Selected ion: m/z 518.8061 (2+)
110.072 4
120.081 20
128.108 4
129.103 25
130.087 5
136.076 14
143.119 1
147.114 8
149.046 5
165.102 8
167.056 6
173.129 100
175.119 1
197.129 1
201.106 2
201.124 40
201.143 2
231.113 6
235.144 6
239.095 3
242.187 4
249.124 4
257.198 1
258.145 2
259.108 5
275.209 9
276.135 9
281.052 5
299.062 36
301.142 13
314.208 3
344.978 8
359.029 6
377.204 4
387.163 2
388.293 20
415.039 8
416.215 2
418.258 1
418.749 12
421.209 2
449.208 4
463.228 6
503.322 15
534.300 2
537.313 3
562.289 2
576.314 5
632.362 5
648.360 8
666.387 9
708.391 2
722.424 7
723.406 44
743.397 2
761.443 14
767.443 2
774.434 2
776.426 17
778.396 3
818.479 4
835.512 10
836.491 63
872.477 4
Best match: SILGYN[Deamidated]LKK [very high]
Chemical formula: C48H81N11O14
Explained intensity: 58%
Backbone bonds with an ion: 7 of 8
Protein match: Galactosylceramide sulfotransferase (GAL3ST1, Q99999)
Position in protein: 372-380
Taxon: Homo sapiens
Order not fixed by the main ion series: S1-I2
Peak annotations:
110.072 4 unknown
120.081 20 unknown
128.108 4 unknown
129.103 25 y1-H2O+
130.087 5 y1-NH3+
136.076 14 immonium Y
143.119 1 unknown
147.114 8 y1+
149.046 5 unknown
165.102 8 unknown
167.056 6 unknown
173.129 100 a2+
175.119 1 unknown
197.129 1 unknown
201.106 2 unknown
201.124 40 b2+
201.143 2 unknown
231.113 6 unknown
235.144 6 unknown
239.095 3 unknown
242.187 4 int. LK
249.124 4 unknown
257.198 1 y2-H2O+
258.145 2 unknown
259.108 5 unknown
275.209 9 y2+
276.135 9 unknown
281.052 5 unknown
299.062 36 unknown
301.142 13 unknown
314.208 3 b3+
344.978 8 unknown
359.029 6 unknown
377.204 4 unknown
387.163 2 unknown
388.293 20 y3+
415.039 8 unknown
416.215 2 unknown
418.258 1 unknown
418.749 12 y7++
421.209 2 unknown
449.208 4 int. LGYN[Deamidated]
463.228 6 unknown
503.322 15 y4+
534.300 2 b5+
537.313 3 unknown
562.289 2 unknown
576.314 5 unknown
632.362 5 unknown
648.360 8 unknown
666.387 9 y5+
708.391 2 unknown
722.424 7 unknown
723.406 44 y6+
743.397 2 unknown
761.443 14 unknown
767.443 2 unknown
774.434 2 unknown
776.426 17 unknown
778.396 3 unknown
818.479 4 unknown
835.512 10 unknown
836.491 63 y7+
872.477 4 unknown

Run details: The sample was taken from Homo sapiens. Proteins were cut into peptides with trypsin. Fragmented by HCD.